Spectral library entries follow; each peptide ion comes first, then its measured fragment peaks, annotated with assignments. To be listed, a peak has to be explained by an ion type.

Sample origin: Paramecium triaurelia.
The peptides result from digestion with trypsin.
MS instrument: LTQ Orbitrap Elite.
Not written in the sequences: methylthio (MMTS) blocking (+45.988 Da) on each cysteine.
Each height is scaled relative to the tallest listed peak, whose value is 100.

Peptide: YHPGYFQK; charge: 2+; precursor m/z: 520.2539
101.0711	1	Q immonium
110.0714	10	H immonium
120.0810	3	F immonium
129.1003	7	y1-H2O
136.0759	5	Y immonium
147.1115	5	y1
235.1202	1	int(HP)
258.1416	3	y2-NH3
273.1342	34	a2
301.1285	89	b2
318.1443	7	int(PGY)
422.2378	6	y3
438.7217	3	y7 2+
465.2129	6	int(PGYF)
585.3038	2	y4
593.2709	7	int(PGYFQ)
618.2657	2	b5
739.3759	100	y6
765.3340	2	b6
893.3934	1	b7
Certainty: 99%

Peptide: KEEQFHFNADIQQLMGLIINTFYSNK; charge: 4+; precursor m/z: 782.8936
101.0710	27	Q immonium
104.0524	13	M immonium
110.0712	5	H immonium
120.0809	13	F immonium
129.1017	25	y1-H2O
136.0759	21	Y immonium
147.1119	7	y1
189.0668	7	int(MG)
216.0972	5	int(NT)
242.1491	5	int(IQ)
257.1226	11	int(QQ)
261.1552	9	y2
284.1947	7	int(GLI)
302.1506	9	int(LMG)
329.1816	3	int(INT)
348.1873	25	y3
511.2573	28	y4
623.7749	11	b10 2+
658.3171	17	y5
680.3137	7	b11 2+
744.3444	20	b12 2+
759.3662	24	y6
808.3799	31	b13 2+
855.3874	9	y7-H2O
864.9144	14	b14 2+
873.4098	70	y7
958.9491	23	b16 2+
969.4689	16	y8-NH3
986.4929	100	y8
1015.4873	7	b17 2+
1099.5782	56	y9
1269.6842	50	y11
1359.6201	9	b11
1400.7062	23	y12
Certainty: 99%

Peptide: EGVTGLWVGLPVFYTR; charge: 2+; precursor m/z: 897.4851
120.0801	2	F immonium
159.0890	9	W immonium
175.1176	2	y1
187.0708	5	b2
276.1659	3	y2
286.1360	5	b3
357.1910	3	int(GLW)
369.1771	4	b4-H2O
387.1852	4	b4
416.2114	3	a5
426.1991	11	b5-H2O
439.2267	5	y3
444.2082	6	b5
529.3000	13	a6
539.2828	12	b6-H2O
557.2954	15	b6
586.2981	5	y4
715.3735	6	a7
725.3599	10	b7-H2O
743.3735	11	b7
782.4174	47	y6
842.4401	8	b8
895.4860	19	y7
952.5258	100	y8
1012.5386	2	b10
1051.5942	60	y9
1237.6750	82	y10
1350.7616	10	y11
1407.7804	22	y12
1508.8295	10	y13
Certainty: 99%

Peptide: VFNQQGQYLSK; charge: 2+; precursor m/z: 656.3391
101.0710	16	Q immonium
120.0810	67	F immonium
147.1129	18	y1
173.1284	5	int(LS-CO)
183.1129	9	int(LS-H2O)
201.1234	39	int(LS)
219.1491	100	a2
234.1440	48	y2
247.1442	47	b2
257.1244	11	int(QQ)
262.1189	16	int(FN)
344.1584	8	b3-NH3
347.2289	18	y3
361.1899	15	b3
371.1656	7	int(NQQ)
390.1778	7	int(FNQ)
489.2445	9	b4
510.2876	26	y4
695.3729	63	y6
806.4066	18	y7-NH3
823.4308	40	y7
934.4632	20	y8-NH3
951.4894	27	y8
1048.5094	18	y9-NH3
1065.5311	78	y9
1195.5718	7	y10-NH3
1212.6030	11	y10
Certainty: 99%

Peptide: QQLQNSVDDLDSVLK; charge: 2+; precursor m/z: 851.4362
101.0704	4	a1
147.1144	5	y1
229.1302	2	a2
240.0986	19	b2-NH3
242.1517	11	int(QL)
257.1242	24	b2
260.1967	12	y2
353.1810	18	b3-NH3
356.1937	2	int(LQN)
359.2653	4	y3
370.2082	17	b3
446.2973	11	y4
480.2520	7	b4-H2O
498.2697	3	b4
561.3209	8	y5
595.2844	6	b5-NH3
612.3140	2	b5
657.8300	7	y12-H2O 2+
666.8337	2	y12 2+
674.4091	8	y6
682.3165	6	b6-NH3
714.8668	3	y13-NH3 2+
723.3793	2	y13 2+
778.4022	3	y14-H2O 2+
780.3976	2	b7-H2O
789.4361	9	y7
842.4318	100	p-H2O 2+
895.4293	2	b8-H2O
904.4633	29	y8
1003.5330	17	y9
1010.4550	3	b9-H2O
1072.5559	2	y10-H2O
1090.5642	28	y10
1187.5828	9	y11-NH3
1204.6064	44	y11
1238.5656	3	b11-H2O
1315.6432	15	y12-NH3
1325.5995	3	b12-H2O
1332.6655	17	y12
1424.6727	4	b13-H2O
1428.7340	2	y13-NH3
1445.7516	27	y13
1537.7496	2	b14-H2O
Certainty: 99%